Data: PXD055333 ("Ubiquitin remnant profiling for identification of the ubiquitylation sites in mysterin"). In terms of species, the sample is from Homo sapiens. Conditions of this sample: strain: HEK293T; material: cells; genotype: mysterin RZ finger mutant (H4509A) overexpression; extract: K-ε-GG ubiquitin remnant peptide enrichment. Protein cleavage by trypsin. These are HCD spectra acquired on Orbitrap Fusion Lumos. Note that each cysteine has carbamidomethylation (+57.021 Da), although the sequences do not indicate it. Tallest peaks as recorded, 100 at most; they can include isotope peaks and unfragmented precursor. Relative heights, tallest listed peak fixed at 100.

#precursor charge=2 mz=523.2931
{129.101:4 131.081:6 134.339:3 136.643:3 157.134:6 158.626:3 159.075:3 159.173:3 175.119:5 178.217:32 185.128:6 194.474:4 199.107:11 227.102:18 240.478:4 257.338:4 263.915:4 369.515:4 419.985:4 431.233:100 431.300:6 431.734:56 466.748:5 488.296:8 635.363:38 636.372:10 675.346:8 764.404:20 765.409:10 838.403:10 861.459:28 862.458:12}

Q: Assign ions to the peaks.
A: 175.12 y1, 488.30 y3, 635.36 y4, 764.40 y5, 861.46 y6, 431.23 y6^2+, 466.75 y7^2+, 185.13 b2, 157.13 a2, 199.11 internal PE-CO, 227.10 internal PE, 431.73 y6^2+ 13C, 636.37 y4 13C, 765.41 y5 13C, 862.46 y6 13C

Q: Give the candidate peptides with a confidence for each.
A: LAPEFAK(+114.04)R [0.99]